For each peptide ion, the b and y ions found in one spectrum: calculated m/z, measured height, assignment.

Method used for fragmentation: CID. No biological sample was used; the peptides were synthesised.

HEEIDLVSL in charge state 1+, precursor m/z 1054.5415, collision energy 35
396.151 2 b(3)
509.235 5 b(4)
624.262 12 b(5)
737.346 22 b(6)
836.415 100 b(7)
923.447 32 b(8)

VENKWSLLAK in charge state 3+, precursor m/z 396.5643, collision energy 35
147.113 4 y(1)
218.150 4 y(2)
222.663 3 y(4)++
229.118 20 b(2)
266.179 2 y(5)++
329.171 12 b(5)++
331.234 15 y(3)
343.161 2 b(3)
359.218 8 y(6)++
372.687 7 b(6)++
423.266 3 y(7)++
429.229 5 b(7)++
444.318 16 y(4)
471.256 15 b(4)
480.287 100 y(8)++
485.771 4 b(8)++
521.290 9 b(9)++
531.350 17 y(5)
544.809 47 y(9)++
657.336 1 b(5)
717.429 6 y(6)
744.367 2 b(6)
857.452 1 b(7)

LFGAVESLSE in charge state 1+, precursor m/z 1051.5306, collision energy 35
389.218 3 b(4)
488.287 9 b(5)
564.251 8 y(5)
617.329 21 b(6)
663.320 5 y(6)
704.361 27 b(7)
791.378 13 y(8)
817.445 100 b(8)
904.477 32 b(9)
938.447 4 y(9)

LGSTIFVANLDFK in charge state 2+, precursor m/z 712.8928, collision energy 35
294.181 11 y(2)
359.193 3 b(4)
409.208 12 y(3)
472.277 14 b(5)
522.292 5 y(4)
584.324 2 y(10)++
619.345 8 b(6)
627.840 2 y(11)++
636.335 22 y(5)
656.351 1 y(12)++
707.372 16 y(6)
789.451 6 b(8)
806.441 29 y(7)
903.493 2 b(9)
953.509 100 y(8)
1016.578 6 b(10)
1066.593 12 y(9)
1131.604 11 b(11)
1167.641 3 y(10)
1254.673 1 y(11)
1278.673 3 b(12)

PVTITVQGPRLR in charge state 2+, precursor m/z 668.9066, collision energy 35
197.128 14 b(2)
288.203 29 y(2)
298.176 48 b(3)
363.722 10 y(6)++
411.260 14 b(4)
413.256 10 y(7)++
444.304 14 y(3)
463.780 19 y(8)++
512.308 19 b(5)
520.322 38 y(9)++
525.309 19 b(10)++
541.357 52 y(4)
570.846 52 y(10)++
581.851 100 b(11)++
598.378 62 y(5)
611.376 33 b(6)
620.380 19 y(11)++
726.437 38 y(6)
739.435 10 b(7)
796.456 10 b(8)
825.505 29 y(7)
893.509 14 b(9)
926.553 57 y(8)
1039.637 10 y(9)
1049.610 33 b(10)
1140.685 14 y(10)
1162.694 57 b(11)
1239.753 5 y(11)

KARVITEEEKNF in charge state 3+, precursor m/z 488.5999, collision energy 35
166.086 16 y(1)
200.139 5 b(2)
280.129 19 y(2)
284.700 5 b(5)++
335.224 11 b(6)++
398.180 5 y(6)++
399.745 16 b(7)++
408.224 11 y(3)
448.703 11 y(7)++
455.309 24 b(4)
464.267 22 b(8)++
528.788 27 b(9)++
537.267 27 y(4)
554.780 3 y(9)++
568.393 14 b(5)
592.835 65 b(10)++
632.830 22 y(10)++
649.857 38 b(11)++
666.309 27 y(5)
668.349 100 y(11)++
669.441 27 b(6)
795.352 14 y(6)
798.483 5 b(7)
896.400 8 y(7)
927.526 3 b(8)
1056.568 14 b(9)

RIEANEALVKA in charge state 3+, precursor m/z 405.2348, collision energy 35
215.655 2 y(4)++
218.150 6 y(2)
235.640 6 b(4)++
251.173 13 y(5)++
292.661 6 b(5)++
315.695 2 y(6)++
317.218 36 y(3)
357.182 28 b(6)++
372.716 6 y(7)++
392.701 100 b(7)++
399.235 64 b(3)
430.302 68 y(4)
449.243 34 b(8)++
498.777 15 b(9)++
501.340 23 y(5)
562.825 45 b(10)++
584.315 9 b(5)
630.382 4 y(6)
713.358 13 b(6)
784.395 6 b(7)
996.547 4 b(9)

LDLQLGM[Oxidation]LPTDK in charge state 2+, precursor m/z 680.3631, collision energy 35
229.118 2 b(2)
262.140 2 y(2)
342.202 7 b(3)
363.187 2 y(3)
460.240 59 y(4)
470.261 20 b(4)
509.766 4 y(9)++
566.308 44 y(10)++
573.324 19 y(5)
583.345 34 b(5)
623.821 2 y(11)++
640.366 5 b(6)
720.360 9 y(6)
777.381 100 y(7)
787.402 13 b(7)
890.465 56 y(8)
900.486 40 b(8)
997.539 1 b(9)
1018.524 15 y(9)
1098.586 3 b(10)
1131.608 4 y(10)
1213.613 4 b(11)